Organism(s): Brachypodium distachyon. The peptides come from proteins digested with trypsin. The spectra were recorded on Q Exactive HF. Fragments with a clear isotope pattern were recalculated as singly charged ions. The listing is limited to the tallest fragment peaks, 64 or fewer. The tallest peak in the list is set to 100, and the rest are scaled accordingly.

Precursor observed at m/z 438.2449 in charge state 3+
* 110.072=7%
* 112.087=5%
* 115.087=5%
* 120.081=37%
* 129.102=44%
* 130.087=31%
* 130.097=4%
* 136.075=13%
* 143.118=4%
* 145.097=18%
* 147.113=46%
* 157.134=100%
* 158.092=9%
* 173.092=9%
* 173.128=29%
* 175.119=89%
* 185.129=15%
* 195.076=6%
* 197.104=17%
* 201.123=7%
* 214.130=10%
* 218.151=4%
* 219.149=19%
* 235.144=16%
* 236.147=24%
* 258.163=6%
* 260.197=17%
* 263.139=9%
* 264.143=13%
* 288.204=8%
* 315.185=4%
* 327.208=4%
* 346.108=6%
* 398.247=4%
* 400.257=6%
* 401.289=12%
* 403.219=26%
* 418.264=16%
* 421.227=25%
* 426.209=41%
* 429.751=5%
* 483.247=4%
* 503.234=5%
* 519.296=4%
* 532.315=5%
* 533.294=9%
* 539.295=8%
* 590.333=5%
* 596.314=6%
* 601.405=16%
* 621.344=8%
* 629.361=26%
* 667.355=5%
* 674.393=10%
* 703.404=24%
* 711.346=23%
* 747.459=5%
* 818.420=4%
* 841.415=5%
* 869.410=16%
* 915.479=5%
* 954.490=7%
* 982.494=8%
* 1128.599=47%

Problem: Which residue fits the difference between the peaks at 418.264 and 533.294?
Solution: Delta = 115.030; match: aspartate (D) (residue mass 115.027).

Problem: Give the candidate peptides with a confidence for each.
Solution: ALGRPN(deam)GIDGTLK 0.98

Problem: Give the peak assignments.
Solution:
  112.087 immonium R-NH3
  129.102 y1-H2O
  130.087 y1-NH3
  147.113 y1
  157.134 a2
  185.129 b2
  201.123 y4-NH3++
  260.197 y2
  315.185 y6-NH3++
  398.247 b4
  400.257 y4-H2O
  418.264 y4
  426.209 internal GRPN(deam)
  533.294 y5
  621.344 y12++
  629.361 y6-NH3
  667.355 b7
  703.404 y7
  818.420 y8
  915.479 y9
  1128.599 y11

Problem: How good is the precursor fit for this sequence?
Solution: m/z (calc) = 438.2455; error = -1.4 ppm.